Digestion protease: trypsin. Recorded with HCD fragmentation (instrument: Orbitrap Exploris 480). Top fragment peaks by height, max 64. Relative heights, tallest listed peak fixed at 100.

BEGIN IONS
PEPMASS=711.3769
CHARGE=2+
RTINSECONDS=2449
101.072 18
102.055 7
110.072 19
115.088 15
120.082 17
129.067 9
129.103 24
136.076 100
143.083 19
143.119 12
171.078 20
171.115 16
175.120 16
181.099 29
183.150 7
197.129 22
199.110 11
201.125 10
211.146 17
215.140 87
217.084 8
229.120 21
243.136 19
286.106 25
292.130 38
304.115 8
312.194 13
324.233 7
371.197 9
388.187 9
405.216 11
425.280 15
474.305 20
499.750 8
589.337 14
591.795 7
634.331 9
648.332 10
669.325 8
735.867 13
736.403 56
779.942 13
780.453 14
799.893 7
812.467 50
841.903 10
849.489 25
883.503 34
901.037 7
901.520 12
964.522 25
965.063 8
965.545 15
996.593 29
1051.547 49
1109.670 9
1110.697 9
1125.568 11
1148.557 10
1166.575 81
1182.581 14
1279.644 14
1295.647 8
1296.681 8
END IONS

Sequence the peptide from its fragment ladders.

For precursor m/z 711.3769 and charge 2+: neutral mass 1420.739 Da.

For the y series, read from the C-terminus and start from water plus a proton (19.018):
y1 175.120: +156.102 = R
y? 474.305: +299.185 = a gap (residues unknown)
y? 589.337: +115.032 = D
y? 736.403: +147.066 = F
y? 849.489: +113.086 = L/I
y? 964.522: +115.033 = D
y? 1051.547: +87.025 = S
y? 1166.575: +115.028 = D
y? 1279.644: +113.069 = L/I
Gap from the last y ion to MH+: 142.10 = a gap (residues unknown)

With a proton (1.007) as the starting point, the b ladder from the N-terminus reads:
b2 143.083: +142.076 = possibly A + A
b4 371.197: +228.114 = a mass that would fit D + L/I, or E + V
b? 1148.557: +777.360 = a gap (residues unknown)
(MH+ - H2O) less the final b ion: 255.18 = a mass that would fit R + V

The complement of y 474.305 lies 200.11 from b 1148.557: a mass that would fit L/I + S, or T + V
The complement of y 175.120 lies 99.08 from b 1148.557: V

Putting the steps together: {142.076}LDSDLFD{200.11}VR. This is not a full sequence. Leu and Ile weigh the same, so both are written L.

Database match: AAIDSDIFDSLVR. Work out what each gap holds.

142.076: AA, 142.074 by calculation
200.11: SL, 200.116 by calculation
The peptide's calculated mass is 1420.720 Da.

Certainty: 90%
Matched peaks:
m/z 115.09: a2
m/z 120.08: imm. F
m/z 143.08: b2
m/z 175.12: y1
m/z 371.20: b4
m/z 474.31: y4
m/z 589.34: y5
m/z 736.40: y6
m/z 849.49: y7
m/z 964.52: y8
m/z 1051.55: y9
m/z 1148.56: b11
m/z 1166.58: y10
m/z 1279.64: y11